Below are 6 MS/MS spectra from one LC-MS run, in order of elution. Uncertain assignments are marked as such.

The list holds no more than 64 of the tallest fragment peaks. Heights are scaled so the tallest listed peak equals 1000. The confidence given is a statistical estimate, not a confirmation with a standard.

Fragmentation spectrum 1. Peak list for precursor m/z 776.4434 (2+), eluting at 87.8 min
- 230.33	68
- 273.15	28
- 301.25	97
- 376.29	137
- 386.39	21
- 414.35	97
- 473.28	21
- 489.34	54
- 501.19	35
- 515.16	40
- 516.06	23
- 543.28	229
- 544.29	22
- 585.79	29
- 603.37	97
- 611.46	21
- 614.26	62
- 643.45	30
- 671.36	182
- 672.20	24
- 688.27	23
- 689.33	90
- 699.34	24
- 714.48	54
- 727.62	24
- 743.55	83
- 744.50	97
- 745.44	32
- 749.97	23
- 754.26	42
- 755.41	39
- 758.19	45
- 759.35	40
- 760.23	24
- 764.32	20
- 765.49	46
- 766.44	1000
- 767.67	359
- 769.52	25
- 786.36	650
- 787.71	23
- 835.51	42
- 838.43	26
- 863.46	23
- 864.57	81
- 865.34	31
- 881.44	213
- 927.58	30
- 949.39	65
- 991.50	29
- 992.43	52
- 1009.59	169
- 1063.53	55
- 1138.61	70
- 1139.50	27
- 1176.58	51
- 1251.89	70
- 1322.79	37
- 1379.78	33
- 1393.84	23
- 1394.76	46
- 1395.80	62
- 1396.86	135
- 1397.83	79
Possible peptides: {"[+229.1629]-ALEQN[+0.9840]YNLK[+229.1629]": "99%"}
Calculated mass: 1550.8710 Da
Residues whose order the peaks leave open: none
Peak labels:
- 230.33	68 = n/a
- 273.15	28 = a1+
- 301.25	97 = b1+
- 376.29	137 = y1+
- 386.39	21 = a2+
- 414.35	97 = b2+
- 473.28	21 = n/a
- 489.34	54 = y2+
- 501.19	35 = n/a
- 515.16	40 = n/a
- 516.06	23 = n/a
- 543.28	229 = b3+
- 544.29	22 = b3+ iso1
- 585.79	29 = n/a
- 603.37	97 = y3+
- 611.46	21 = n/a
- 614.26	62 = n/a
- 643.45	30 = a4+
- 671.36	182 = b4+
- 672.20	24 = b4+ iso1
- 688.27	23 = n/a
- 689.33	90 = n/a
- 699.34	24 = n/a
- 714.48	54 = n/a
- 727.62	24 = n/a
- 743.55	83 = n/a
- 744.50	97 = n/a
- 745.44	32 = n/a
- 749.97	23 = n/a
- 754.26	42 = n/a
- 755.41	39 = n/a
- 758.19	45 = n/a
- 759.35	40 = n/a
- 760.23	24 = n/a
- 764.32	20 = n/a
- 765.49	46 = n/a
- 766.44	1000 = y4+
- 767.67	359 = n/a
- 769.52	25 = n/a
- 786.36	650 = b5+
- 787.71	23 = n/a
- 835.51	42 = n/a
- 838.43	26 = n/a
- 863.46	23 = y5-H2O+
- 864.57	81 = n/a
- 865.34	31 = n/a
- 881.44	213 = y5+
- 927.58	30 = n/a
- 949.39	65 = b6+
- 991.50	29 = y6-H2O+
- 992.43	52 = y6-NH3+
- 1009.59	169 = y6+
- 1063.53	55 = b7+
- 1138.61	70 = y7+
- 1139.50	27 = y7+ iso1
- 1176.58	51 = b8+
- 1251.89	70 = n/a
- 1322.79	37 = n/a
- 1379.78	33 = n/a
- 1393.84	23 = n/a
- 1394.76	46 = n/a
- 1395.80	62 = n/a
- 1396.86	135 = n/a
- 1397.83	79 = n/a

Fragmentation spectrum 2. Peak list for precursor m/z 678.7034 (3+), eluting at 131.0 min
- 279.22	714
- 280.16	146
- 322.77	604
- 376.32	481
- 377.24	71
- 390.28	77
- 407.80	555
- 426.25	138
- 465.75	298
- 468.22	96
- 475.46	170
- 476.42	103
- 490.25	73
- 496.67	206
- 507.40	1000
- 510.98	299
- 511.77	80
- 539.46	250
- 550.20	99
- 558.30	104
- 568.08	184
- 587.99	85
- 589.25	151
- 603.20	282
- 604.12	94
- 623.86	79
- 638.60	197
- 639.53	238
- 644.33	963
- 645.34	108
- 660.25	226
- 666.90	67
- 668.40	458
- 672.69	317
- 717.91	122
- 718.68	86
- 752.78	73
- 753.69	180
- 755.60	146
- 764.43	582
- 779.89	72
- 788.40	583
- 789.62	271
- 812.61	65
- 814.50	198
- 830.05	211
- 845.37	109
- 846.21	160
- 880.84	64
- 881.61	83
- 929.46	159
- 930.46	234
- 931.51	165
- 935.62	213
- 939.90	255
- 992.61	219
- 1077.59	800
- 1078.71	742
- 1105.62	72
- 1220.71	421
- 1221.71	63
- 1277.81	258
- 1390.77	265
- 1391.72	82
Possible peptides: {"[+229.1629]-DMLAQFGLN[+0.9840]GIHMK[+229.1629]": "99%"}
Calculated mass: 2033.0844 Da
Residues whose order the peaks leave open: none
Peak labels:
- 279.22	714 = n/a
- 280.16	146 = n/a
- 322.77	604 = y3++
- 376.32	481 = y1+
- 377.24	71 = y1+ iso1
- 390.28	77 = n/a
- 407.80	555 = y5++
- 426.25	138 = n/a
- 465.75	298 = n/a
- 468.22	96 = n/a
- 475.46	170 = n/a
- 476.42	103 = n/a
- 490.25	73 = y2-NH3+
- 496.67	206 = b7++
- 507.40	1000 = y2+
- 510.98	299 = n/a
- 511.77	80 = n/a
- 539.46	250 = n/a
- 550.20	99 = y8++
- 558.30	104 = n/a
- 568.08	184 = n/a
- 587.99	85 = n/a
- 589.25	151 = b3+
- 603.20	282 = n/a
- 604.12	94 = n/a
- 623.86	79 = y9++
- 638.60	197 = n/a
- 639.53	238 = b10++
- 644.33	963 = y3+
- 645.34	108 = y3+ iso1
- 660.25	226 = b4+
- 666.90	67 = n/a
- 668.40	458 = n/a
- 672.69	317 = prec-H2O+++
- 717.91	122 = n/a
- 718.68	86 = n/a
- 752.78	73 = n/a
- 753.69	180 = n/a
- 755.60	146 = b12-H2O++
- 764.43	582 = b12++
- 779.89	72 = y12++
- 788.40	583 = b5+
- 789.62	271 = n/a
- 812.61	65 = n/a
- 814.50	198 = y5+
- 830.05	211 = b13++
- 845.37	109 = y13++
- 846.21	160 = n/a
- 880.84	64 = n/a
- 881.61	83 = n/a
- 929.46	159 = y6+
- 930.46	234 = n/a
- 931.51	165 = n/a
- 935.62	213 = b6+
- 939.90	255 = n/a
- 992.61	219 = b7+
- 1077.59	800 = n/a
- 1078.71	742 = n/a
- 1105.62	72 = b8+
- 1220.71	421 = b9+
- 1221.71	63 = b9+ iso1
- 1277.81	258 = b10+
- 1390.77	265 = b11+
- 1391.72	82 = b11+ iso1

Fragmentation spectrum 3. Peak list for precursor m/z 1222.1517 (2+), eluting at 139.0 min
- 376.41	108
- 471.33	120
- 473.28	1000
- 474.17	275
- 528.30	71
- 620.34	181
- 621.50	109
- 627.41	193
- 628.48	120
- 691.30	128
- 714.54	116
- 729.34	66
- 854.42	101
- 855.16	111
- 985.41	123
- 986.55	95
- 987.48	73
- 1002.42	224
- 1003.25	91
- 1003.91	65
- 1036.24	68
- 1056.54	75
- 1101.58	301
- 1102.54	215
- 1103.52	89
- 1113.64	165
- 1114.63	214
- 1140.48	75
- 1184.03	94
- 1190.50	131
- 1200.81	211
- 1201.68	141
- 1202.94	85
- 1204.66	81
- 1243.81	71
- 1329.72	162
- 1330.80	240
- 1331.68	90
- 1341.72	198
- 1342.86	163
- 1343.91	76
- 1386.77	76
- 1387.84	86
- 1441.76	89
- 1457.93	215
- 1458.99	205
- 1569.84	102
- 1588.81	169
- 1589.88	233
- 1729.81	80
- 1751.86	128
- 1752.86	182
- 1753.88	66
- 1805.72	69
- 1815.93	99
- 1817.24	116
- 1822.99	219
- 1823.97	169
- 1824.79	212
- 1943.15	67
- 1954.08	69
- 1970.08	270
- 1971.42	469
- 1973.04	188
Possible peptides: {"[+229.1629]-LQGVSC[+57.0215]QVVEGAMYAFPK[+229.1629] picked at isotope +1": "99%"}
Calculated mass: 2441.2853 Da
Residues whose order the peaks leave open: L1-Q2, C6-Q7
Peak labels:
- 376.41	108 = y1+
- 471.33	120 = b2+
- 473.28	1000 = y2+
- 474.17	275 = y2+ iso1
- 528.30	71 = b3+
- 620.34	181 = y3+
- 621.50	109 = n/a
- 627.41	193 = b4+
- 628.48	120 = n/a
- 691.30	128 = y4+
- 714.54	116 = b5+
- 729.34	66 = n/a
- 854.42	101 = y5+
- 855.16	111 = n/a
- 985.41	123 = y6+ or b7-NH3+
- 986.55	95 = n/a
- 987.48	73 = n/a
- 1002.42	224 = b7+
- 1003.25	91 = b7+ iso1
- 1003.91	65 = n/a
- 1036.24	68 = n/a
- 1056.54	75 = y7+
- 1101.58	301 = b8+
- 1102.54	215 = b8+ iso1
- 1103.52	89 = n/a
- 1113.64	165 = y8+
- 1114.63	214 = n/a
- 1140.48	75 = n/a
- 1184.03	94 = n/a
- 1190.50	131 = n/a
- 1200.81	211 = b9+
- 1201.68	141 = b9+ iso1
- 1202.94	85 = n/a
- 1204.66	81 = n/a
- 1243.81	71 = n/a
- 1329.72	162 = b10+
- 1330.80	240 = n/a
- 1331.68	90 = n/a
- 1341.72	198 = y10+
- 1342.86	163 = y10+ iso1
- 1343.91	76 = n/a
- 1386.77	76 = b11+
- 1387.84	86 = n/a
- 1441.76	89 = n/a
- 1457.93	215 = b12+
- 1458.99	205 = b12+ iso1
- 1569.84	102 = n/a
- 1588.81	169 = b13+
- 1589.88	233 = n/a
- 1729.81	80 = n/a
- 1751.86	128 = b14+
- 1752.86	182 = n/a
- 1753.88	66 = n/a
- 1805.72	69 = b15-NH3+
- 1815.93	99 = y14+
- 1817.24	116 = n/a
- 1822.99	219 = b15+
- 1823.97	169 = b15+ iso1
- 1824.79	212 = n/a
- 1943.15	67 = n/a
- 1954.08	69 = y16-H2O+
- 1970.08	270 = b16+
- 1971.42	469 = n/a
- 1973.04	188 = n/a

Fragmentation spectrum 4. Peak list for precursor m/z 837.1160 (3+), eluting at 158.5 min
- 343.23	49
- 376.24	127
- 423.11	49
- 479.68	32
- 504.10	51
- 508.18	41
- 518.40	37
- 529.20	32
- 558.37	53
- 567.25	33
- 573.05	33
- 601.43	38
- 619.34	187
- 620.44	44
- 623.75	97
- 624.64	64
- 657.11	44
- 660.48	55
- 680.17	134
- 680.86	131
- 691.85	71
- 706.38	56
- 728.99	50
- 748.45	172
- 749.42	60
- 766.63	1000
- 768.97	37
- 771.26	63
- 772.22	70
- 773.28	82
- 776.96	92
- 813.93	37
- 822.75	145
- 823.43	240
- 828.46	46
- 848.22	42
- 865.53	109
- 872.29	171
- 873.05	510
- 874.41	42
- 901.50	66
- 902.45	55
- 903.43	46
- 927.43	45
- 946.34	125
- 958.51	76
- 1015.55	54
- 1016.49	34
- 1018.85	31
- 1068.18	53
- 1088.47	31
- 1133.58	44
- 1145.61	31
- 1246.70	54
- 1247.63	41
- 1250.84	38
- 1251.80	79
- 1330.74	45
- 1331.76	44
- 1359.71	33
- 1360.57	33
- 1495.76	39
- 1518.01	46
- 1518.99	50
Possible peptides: {"[+229.1629]-LGGAMEDTELIDGLVFN[+0.9840]QK[+229.1629]": "70%", "[+229.1629]-LGGAMEDTELIDGLVFNQ[+0.9840]K[+229.1629]": "30%"}
Localization is not certain.
Peak labels under the best match:
- 343.23	49 = b1+
- 376.24	127 = y1+
- 423.11	49 = n/a
- 479.68	32 = n/a
- 504.10	51 = n/a
- 508.18	41 = n/a
- 518.40	37 = y7++
- 529.20	32 = n/a
- 558.37	53 = n/a
- 567.25	33 = n/a
- 573.05	33 = n/a
- 601.43	38 = y3-H2O+
- 619.34	187 = y3+
- 620.44	44 = y3+ iso1
- 623.75	97 = b10++ or y9-H2O++
- 624.64	64 = n/a
- 657.11	44 = n/a
- 660.48	55 = n/a
- 680.17	134 = y10-H2O++ or b11++
- 680.86	131 = n/a
- 691.85	71 = n/a
- 706.38	56 = n/a
- 728.99	50 = n/a
- 748.45	172 = y4-H2O+
- 749.42	60 = n/a
- 766.63	1000 = b13++ or y4+
- 768.97	37 = n/a
- 771.26	63 = n/a
- 772.22	70 = n/a
- 773.28	82 = n/a
- 776.96	92 = n/a
- 813.93	37 = n/a
- 822.75	145 = b14++
- 823.43	240 = n/a
- 828.46	46 = n/a
- 848.22	42 = n/a
- 865.53	109 = y5+
- 872.29	171 = b15++
- 873.05	510 = n/a
- 874.41	42 = n/a
- 901.50	66 = n/a
- 902.45	55 = n/a
- 903.43	46 = n/a
- 927.43	45 = n/a
- 946.34	125 = b16++
- 958.51	76 = n/a
- 1015.55	54 = n/a
- 1016.49	34 = n/a
- 1018.85	31 = n/a
- 1068.18	53 = n/a
- 1088.47	31 = n/a
- 1133.58	44 = n/a
- 1145.61	31 = n/a
- 1246.70	54 = n/a
- 1247.63	41 = n/a
- 1250.84	38 = n/a
- 1251.80	79 = n/a
- 1330.74	45 = n/a
- 1331.76	44 = n/a
- 1359.71	33 = b11+
- 1360.57	33 = b11+ iso1
- 1495.76	39 = n/a
- 1518.01	46 = n/a
- 1518.99	50 = n/a

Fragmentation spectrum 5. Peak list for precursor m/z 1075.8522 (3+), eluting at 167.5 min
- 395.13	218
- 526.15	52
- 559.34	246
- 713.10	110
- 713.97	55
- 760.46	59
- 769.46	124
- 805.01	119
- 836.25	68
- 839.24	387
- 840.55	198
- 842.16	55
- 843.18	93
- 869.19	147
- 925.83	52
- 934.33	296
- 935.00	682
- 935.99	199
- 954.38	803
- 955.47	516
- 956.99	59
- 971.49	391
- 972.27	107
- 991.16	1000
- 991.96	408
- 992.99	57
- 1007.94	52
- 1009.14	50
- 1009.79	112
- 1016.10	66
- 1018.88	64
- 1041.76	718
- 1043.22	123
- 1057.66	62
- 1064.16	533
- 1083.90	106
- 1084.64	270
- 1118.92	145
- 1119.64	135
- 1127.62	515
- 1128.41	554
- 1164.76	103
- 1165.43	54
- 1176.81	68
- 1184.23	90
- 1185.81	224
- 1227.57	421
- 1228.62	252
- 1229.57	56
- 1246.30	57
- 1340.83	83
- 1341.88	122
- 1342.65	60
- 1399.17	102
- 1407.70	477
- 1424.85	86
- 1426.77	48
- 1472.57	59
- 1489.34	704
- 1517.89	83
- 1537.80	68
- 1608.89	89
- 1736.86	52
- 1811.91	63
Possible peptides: {"[+229.1629]-VTEPGEEPGEGLLAQM[+15.9949]LWSDPTDMYGR picked at isotope +2": "85%"}
Calculated mass: 3222.5052 Da
Residues whose order the peaks leave open: V1-E3, P4-E7, P8-G11, M16-L17, W18-S19, P21-D23, Y25-R27
Peak labels:
- 395.13	218 = y3+
- 526.15	52 = y4+
- 559.34	246 = b3+
- 713.10	110 = n/a
- 713.97	55 = n/a
- 760.46	59 = b13-H2O++
- 769.46	124 = b13++
- 805.01	119 = b14++
- 836.25	68 = n/a
- 839.24	387 = y7+
- 840.55	198 = n/a
- 842.16	55 = n/a
- 843.18	93 = n/a
- 869.19	147 = b15++
- 925.83	52 = n/a
- 934.33	296 = n/a
- 935.00	682 = n/a
- 935.99	199 = n/a
- 954.38	803 = y8+
- 955.47	516 = y8+ iso1
- 956.99	59 = y16++
- 971.49	391 = b7+
- 972.27	107 = n/a
- 991.16	1000 = n/a
- 991.96	408 = n/a
- 992.99	57 = n/a
- 1007.94	52 = n/a
- 1009.14	50 = n/a
- 1009.79	112 = n/a
- 1016.10	66 = n/a
- 1018.88	64 = n/a
- 1041.76	718 = n/a
- 1043.22	123 = n/a
- 1057.66	62 = n/a
- 1064.16	533 = n/a
- 1083.90	106 = n/a
- 1084.64	270 = n/a
- 1118.92	145 = n/a
- 1119.64	135 = n/a
- 1127.62	515 = n/a
- 1128.41	554 = n/a
- 1164.76	103 = n/a
- 1165.43	54 = n/a
- 1176.81	68 = n/a
- 1184.23	90 = b20-H2O++
- 1185.81	224 = n/a
- 1227.57	421 = y10+
- 1228.62	252 = y10+ iso1
- 1229.57	56 = n/a
- 1246.30	57 = n/a
- 1340.83	83 = b23-H2O++ or y11+
- 1341.88	122 = n/a
- 1342.65	60 = n/a
- 1399.17	102 = n/a
- 1407.70	477 = n/a
- 1424.85	86 = b12+
- 1426.77	48 = n/a
- 1472.57	59 = n/a
- 1489.34	704 = n/a
- 1517.89	83 = n/a
- 1537.80	68 = b13+
- 1608.89	89 = b14+
- 1736.86	52 = b15+
- 1811.91	63 = n/a

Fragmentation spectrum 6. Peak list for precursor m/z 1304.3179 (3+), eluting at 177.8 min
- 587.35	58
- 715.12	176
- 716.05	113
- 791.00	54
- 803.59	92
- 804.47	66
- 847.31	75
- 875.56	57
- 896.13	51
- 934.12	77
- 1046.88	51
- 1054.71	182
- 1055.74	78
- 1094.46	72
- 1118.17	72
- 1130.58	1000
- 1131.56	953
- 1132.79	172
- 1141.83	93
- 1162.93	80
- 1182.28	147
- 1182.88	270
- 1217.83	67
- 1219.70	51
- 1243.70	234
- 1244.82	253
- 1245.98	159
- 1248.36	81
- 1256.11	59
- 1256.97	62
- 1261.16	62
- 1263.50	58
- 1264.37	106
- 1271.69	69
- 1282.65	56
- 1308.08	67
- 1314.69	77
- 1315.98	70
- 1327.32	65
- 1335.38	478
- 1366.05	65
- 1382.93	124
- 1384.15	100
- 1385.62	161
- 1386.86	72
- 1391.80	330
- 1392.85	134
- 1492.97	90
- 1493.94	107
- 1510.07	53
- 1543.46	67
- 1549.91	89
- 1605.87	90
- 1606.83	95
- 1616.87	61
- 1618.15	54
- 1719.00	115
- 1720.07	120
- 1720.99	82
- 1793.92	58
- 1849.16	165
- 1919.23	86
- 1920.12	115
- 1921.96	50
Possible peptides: {"[+229.1629]-GTAQQPEIYFQLLEASNNEYAALPEIVQEQ[+0.9840]MR": "45%", "[+229.1629]-GTAQQPEIYFQLLEASNNEYAALPEIVQ[+0.9840]EQMR": "40%"}
Localization is not certain.
Peak labels under the best match:
- 587.35	58 = b4+
- 715.12	176 = n/a
- 716.05	113 = n/a
- 791.00	54 = n/a
- 803.59	92 = b12++
- 804.47	66 = n/a
- 847.31	75 = n/a
- 875.56	57 = n/a
- 896.13	51 = n/a
- 934.12	77 = n/a
- 1046.88	51 = n/a
- 1054.71	182 = b8+
- 1055.74	78 = b8+ iso1
- 1094.46	72 = n/a
- 1118.17	72 = n/a
- 1130.58	1000 = y9+
- 1131.56	953 = n/a
- 1132.79	172 = n/a
- 1141.83	93 = n/a
- 1162.93	80 = n/a
- 1182.28	147 = b19++
- 1182.88	270 = n/a
- 1217.83	67 = b9+
- 1219.70	51 = n/a
- 1243.70	234 = y10+
- 1244.82	253 = n/a
- 1245.98	159 = n/a
- 1248.36	81 = n/a
- 1256.11	59 = n/a
- 1256.97	62 = n/a
- 1261.16	62 = n/a
- 1263.50	58 = n/a
- 1264.37	106 = n/a
- 1271.69	69 = n/a
- 1282.65	56 = n/a
- 1308.08	67 = n/a
- 1314.69	77 = y11+
- 1315.98	70 = n/a
- 1327.32	65 = n/a
- 1335.38	478 = n/a
- 1366.05	65 = n/a
- 1382.93	124 = n/a
- 1384.15	100 = n/a
- 1385.62	161 = y12+
- 1386.86	72 = n/a
- 1391.80	330 = n/a
- 1392.85	134 = n/a
- 1492.97	90 = b11+
- 1493.94	107 = n/a
- 1510.07	53 = n/a
- 1543.46	67 = n/a
- 1549.91	89 = n/a
- 1605.87	90 = b12+
- 1606.83	95 = b12+ iso1
- 1616.87	61 = n/a
- 1618.15	54 = n/a
- 1719.00	115 = b13+
- 1720.07	120 = b13+ iso1
- 1720.99	82 = n/a
- 1793.92	58 = n/a
- 1849.16	165 = n/a
- 1919.23	86 = b15+
- 1920.12	115 = b15+ iso1
- 1921.96	50 = n/a

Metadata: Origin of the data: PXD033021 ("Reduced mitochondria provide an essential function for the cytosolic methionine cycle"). Biological source: Paratrimastix pyriformis. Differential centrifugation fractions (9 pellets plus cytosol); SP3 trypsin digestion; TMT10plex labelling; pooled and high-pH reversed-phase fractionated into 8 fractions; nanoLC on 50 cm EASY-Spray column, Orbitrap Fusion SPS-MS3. Sample conditions: material: cells; tmt channels: differential centrifugation subcellular fractions (LOPIT). The proteins were cleaved with trypsin. For these measurements the instrument was Orbitrap Fusion and fragmentation was done by CID. Expect fragment mass errors of up to 0.5 m/z.